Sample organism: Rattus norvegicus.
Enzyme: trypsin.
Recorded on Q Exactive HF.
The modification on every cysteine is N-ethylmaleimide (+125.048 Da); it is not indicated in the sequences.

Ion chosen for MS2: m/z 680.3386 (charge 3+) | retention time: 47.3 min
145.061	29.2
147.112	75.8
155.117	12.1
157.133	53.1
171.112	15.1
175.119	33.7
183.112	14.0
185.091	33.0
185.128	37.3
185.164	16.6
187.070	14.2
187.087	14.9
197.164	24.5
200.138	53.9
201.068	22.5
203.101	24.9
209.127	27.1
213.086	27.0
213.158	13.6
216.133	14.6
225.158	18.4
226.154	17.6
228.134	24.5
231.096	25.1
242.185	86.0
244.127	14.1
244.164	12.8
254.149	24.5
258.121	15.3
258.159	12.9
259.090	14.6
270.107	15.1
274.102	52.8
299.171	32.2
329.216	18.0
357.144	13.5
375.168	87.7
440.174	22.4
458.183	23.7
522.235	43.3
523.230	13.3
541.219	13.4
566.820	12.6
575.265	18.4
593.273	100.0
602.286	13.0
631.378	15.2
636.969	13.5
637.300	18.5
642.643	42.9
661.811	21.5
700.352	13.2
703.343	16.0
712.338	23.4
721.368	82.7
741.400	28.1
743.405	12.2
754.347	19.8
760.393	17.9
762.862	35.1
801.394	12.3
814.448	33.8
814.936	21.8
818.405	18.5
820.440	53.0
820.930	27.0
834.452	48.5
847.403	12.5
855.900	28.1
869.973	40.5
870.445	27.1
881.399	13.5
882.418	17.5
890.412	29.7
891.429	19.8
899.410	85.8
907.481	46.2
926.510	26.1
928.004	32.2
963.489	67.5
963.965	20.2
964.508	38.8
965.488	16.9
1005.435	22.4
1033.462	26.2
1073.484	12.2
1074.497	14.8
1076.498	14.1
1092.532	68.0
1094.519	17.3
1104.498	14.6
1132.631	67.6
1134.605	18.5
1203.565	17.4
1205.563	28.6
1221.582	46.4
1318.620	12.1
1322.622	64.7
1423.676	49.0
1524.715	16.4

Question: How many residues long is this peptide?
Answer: 17 amino acid residues.

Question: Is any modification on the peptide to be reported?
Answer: No, there is none to report.

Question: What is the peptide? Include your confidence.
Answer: {"LKSGETTTEEEIKAFCK": "99%"}

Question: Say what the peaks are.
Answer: {"int. SG": 145.061, "y1": 147.112, "int. TT-18": 185.091, "int. GE": 187.070, "int. KA": 200.138, "int. TT": 203.101, "int. ET-18": 213.086, "int. KS": 216.133, "b2-17": 225.158, "int. ET": 231.096, "b2": 242.185, "int. EE": 259.090, "int. SGE": 274.102, "b3": 329.216, "y2": 375.168, "y3": 522.235, "y4-18": 575.265, "y4": 593.273, "y9-18^2": 602.286, "y16^3": 642.643, "y10^2": 661.811, "b7-17": 700.352, "y11^2": 712.338, "y5": 721.368, "y12-17^2": 754.347, "y12^2": 762.862, "b8-17": 801.394, "y6": 834.452, "y14^2": 855.900, "y15-18^2": 890.412, "y15^2": 899.410, "y7": 963.489, "b10": 1076.498, "y8": 1092.532, "y9-18": 1203.565, "y9": 1221.582, "b12": 1318.620, "y10": 1322.622, "y11": 1423.676, "y12": 1524.715}